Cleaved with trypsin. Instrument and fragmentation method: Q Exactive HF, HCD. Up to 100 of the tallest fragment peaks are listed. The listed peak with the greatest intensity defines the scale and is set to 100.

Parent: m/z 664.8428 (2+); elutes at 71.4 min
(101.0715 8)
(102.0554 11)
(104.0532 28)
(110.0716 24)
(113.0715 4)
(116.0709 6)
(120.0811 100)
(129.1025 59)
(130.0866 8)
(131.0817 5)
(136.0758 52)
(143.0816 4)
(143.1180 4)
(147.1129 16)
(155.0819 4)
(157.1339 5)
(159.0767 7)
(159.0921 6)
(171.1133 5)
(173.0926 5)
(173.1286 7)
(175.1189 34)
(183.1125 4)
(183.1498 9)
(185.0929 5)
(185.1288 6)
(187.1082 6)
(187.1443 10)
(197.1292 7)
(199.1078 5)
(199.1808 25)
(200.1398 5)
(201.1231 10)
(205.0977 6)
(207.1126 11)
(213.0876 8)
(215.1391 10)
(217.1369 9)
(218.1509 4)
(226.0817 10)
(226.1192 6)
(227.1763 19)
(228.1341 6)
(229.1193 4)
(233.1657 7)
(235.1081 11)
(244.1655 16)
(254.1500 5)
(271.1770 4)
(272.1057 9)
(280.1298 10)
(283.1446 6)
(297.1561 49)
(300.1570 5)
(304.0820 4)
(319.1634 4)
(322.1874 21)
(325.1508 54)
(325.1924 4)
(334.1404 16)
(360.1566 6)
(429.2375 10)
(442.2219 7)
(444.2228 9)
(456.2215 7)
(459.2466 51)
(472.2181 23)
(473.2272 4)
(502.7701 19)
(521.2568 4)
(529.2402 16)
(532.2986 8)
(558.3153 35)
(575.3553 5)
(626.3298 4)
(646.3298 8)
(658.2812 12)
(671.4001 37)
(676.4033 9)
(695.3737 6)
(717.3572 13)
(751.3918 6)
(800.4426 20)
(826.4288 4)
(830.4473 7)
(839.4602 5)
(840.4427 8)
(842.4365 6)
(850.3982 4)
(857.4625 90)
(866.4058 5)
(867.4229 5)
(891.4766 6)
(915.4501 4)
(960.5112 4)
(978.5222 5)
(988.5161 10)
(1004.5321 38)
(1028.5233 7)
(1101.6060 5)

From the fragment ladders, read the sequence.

From precursor m/z 664.8428 and charge 2+, the neutral mass comes to 1327.671 Da.

We read the y series from the C-terminus, starting from water plus a proton (19.018):
y1 175.1189: +156.1011 = R
y2 322.1874: +147.0685 = F
y3 459.2466: +137.0592 = H
y4 558.3153: +99.0687 = V
y5 671.4001: +113.0848 = L/I
y6 800.4426: +129.0425 = E
y7 857.4625: +57.0199 = G
y8 1004.5321: +147.0696 = F
Interval from the last y ion to the full peptide (MH+): 324.15 = a stretch that the mass alone does not identify

The b ladder begins at 1.007 (a proton) and is read from the N-terminus:
b ion 226.0817: +225.0744 = a stretch that the mass alone does not identify
b ion 325.1508: +99.0691 = V
b ion 472.2181: +147.0673 = F
b ion 529.2402: +57.0221 = G
b ion 658.2812: +129.0410 = E

Sequence with mass gaps: <gap 225.0744>VFGELVHFR. L stands for leucine or isoleucine, which have the same mass.

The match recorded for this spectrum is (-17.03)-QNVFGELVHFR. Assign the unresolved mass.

(-17.03)-QN weighs 225.075, for the gap of 225.0744.
Calculated mass 1327.667 Da; observed 1327.671 Da.

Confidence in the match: 0.99
Fragment annotation: immonium F = 120.08, y7 = 857.46, b3 = 325.15, y3 = 459.25, a3 = 297.16, y8 = 1004.53, y5 = 671.40, y4 = 558.32, y1 = 175.12, immonium H = 110.07, b4 = 472.22, y2 = 322.19, y6 = 800.44, y8^2 = 502.77, int. FGE = 334.14, b5 = 529.24, b6 = 658.28, immonium E = 102.06, y7^2 = 429.24, b2 = 226.08, a4 = 444.22, y7-17 = 840.44, immonium Q = 101.07, y3-17 = 442.22, int. FG = 205.10, y7-18 = 839.46, int. GEL = 300.16